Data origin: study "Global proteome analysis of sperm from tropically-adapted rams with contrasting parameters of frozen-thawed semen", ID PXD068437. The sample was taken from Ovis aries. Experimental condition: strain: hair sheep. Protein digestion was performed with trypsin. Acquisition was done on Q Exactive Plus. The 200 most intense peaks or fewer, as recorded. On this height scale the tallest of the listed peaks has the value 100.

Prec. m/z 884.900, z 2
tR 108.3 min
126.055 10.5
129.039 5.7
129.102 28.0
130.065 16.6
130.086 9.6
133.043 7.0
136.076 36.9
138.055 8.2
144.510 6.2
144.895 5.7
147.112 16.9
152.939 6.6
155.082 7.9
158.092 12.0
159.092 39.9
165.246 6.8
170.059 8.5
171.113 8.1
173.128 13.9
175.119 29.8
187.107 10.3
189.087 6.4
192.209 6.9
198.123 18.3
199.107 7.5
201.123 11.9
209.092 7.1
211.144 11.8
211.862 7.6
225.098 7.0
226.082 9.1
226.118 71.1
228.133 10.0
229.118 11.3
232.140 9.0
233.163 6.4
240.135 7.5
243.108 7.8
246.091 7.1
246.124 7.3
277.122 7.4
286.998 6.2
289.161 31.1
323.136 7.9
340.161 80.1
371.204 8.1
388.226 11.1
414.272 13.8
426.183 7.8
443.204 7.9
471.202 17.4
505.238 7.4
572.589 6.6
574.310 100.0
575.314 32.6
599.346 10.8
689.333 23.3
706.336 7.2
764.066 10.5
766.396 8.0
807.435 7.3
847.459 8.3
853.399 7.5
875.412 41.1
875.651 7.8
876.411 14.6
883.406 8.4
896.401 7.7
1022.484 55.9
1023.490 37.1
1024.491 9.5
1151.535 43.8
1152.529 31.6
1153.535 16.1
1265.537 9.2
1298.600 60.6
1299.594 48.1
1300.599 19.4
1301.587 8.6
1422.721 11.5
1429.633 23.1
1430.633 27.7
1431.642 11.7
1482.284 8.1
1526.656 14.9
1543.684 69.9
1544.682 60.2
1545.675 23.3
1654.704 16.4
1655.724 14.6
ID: PQNMFEFWDWVGGR
Certainty: very high
Calculated monoisotopic mass: 1767.7828 Da; Share of listed intensity explained: 69%; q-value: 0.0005
Interpreted peaks: [(175.119, "y(1)"), (232.140, "y(2)"), (289.161, "y(3)"), (388.226, "y(4)"), (574.310, "y(5)"), (689.333, "y(6)"), (875.412, "y(7)"), (1022.484, "y(8)"), (1151.535, "y(9)"), (1298.600, "y(10)"), (1429.633, "y(11)"), (1543.684, "y(12)"), (226.118, "b(2)"), (340.161, "b(3)"), (471.202, "b(4)"), (158.092, "y(1)-17"), (371.204, "y(4)-17"), (1526.656, "y(12)-17"), (1654.704, "y(13)-17"), (209.092, "b(2)-17"), (323.136, "b(3)-17"), (198.123, "a(2)"), (443.204, "a(4)"), (243.108, "internal QN"), (246.091, "internal NM"), (159.092, "W immonium"), (575.314, "y(5) iso1"), (876.411, "y(7) iso1"), (1023.490, "y(8) iso1"), (1024.491, "y(8) iso2"), (1152.529, "y(9) iso1"), (1153.535, "y(9) iso2"), (1299.594, "y(10) iso1"), (1300.599, "y(10) iso2"), (1430.633, "y(11) iso1"), (1431.642, "y(11) iso2"), (1544.682, "y(12) iso1"), (1545.675, "y(12) iso2")]